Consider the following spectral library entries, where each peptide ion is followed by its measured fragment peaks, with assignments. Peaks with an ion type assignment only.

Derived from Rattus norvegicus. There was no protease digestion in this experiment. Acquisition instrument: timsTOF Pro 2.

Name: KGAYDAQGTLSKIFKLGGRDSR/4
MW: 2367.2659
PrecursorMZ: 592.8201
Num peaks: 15
262.146 39 y2
535.243 26 b5
638.872 21 y11^2
734.341 19 b7
747.390 41 y21^3
909.019 22 y17-17^2
975.026 30 y18^2
1035.533 40 y9
1148.635 83 y10
1346.740 39 y12-17
1363.770 92 y12
1476.849 68 y13
1577.872 31 y14
2107.140 151 b20
2368.253 999 precursor
Assignment confidence: very strong

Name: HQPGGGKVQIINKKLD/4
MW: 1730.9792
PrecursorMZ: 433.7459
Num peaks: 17
266.125 439 b2
375.215 440 y3
381.210 180 b8^2
397.210 258 internal PGGGK
420.193 133 b4
496.284 343 internal PGGGKV
503.308 316 y4
534.238 295 b6
600.327 164 y5-17
617.358 759 y5
662.332 160 b7
730.440 318 y6
866.478 999 precursor^2
889.480 351 b9
974.536 236 a10
1002.523 324 b10
1351.787 135 y13-18
Assignment confidence: very strong

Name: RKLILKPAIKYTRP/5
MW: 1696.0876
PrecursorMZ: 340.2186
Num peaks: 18
285.202 245 b2
332.676 277 y5^2
367.772 323 b6-18^2
370.280 233 a3
373.211 832 y3
380.274 189 b3-18
473.284 232 y8^2
476.282 185 internal AIKY
511.360 231 b4
519.236 159 y4-17
536.282 692 y4
624.455 684 b5
664.366 999 y5
752.542 483 b6
777.454 178 y6
848.485 134 y7
928.506 208 y8-17
945.551 848 y8
Assignment confidence: very strong

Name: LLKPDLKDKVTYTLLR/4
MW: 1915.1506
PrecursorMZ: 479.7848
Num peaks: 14
357.209 200 internal DLK
384.252 203 b10^3
454.260 456 internal LKPD
472.273 224 b12^3
475.291 170 precursor-18^4
502.334 376 y4
610.345 284 y10-17^2
665.392 343 y5
766.431 388 y6
865.505 245 y7
1108.641 183 y9
1236.688 265 y10
1349.829 186 y11
1561.892 999 y13
Assignment confidence: very strong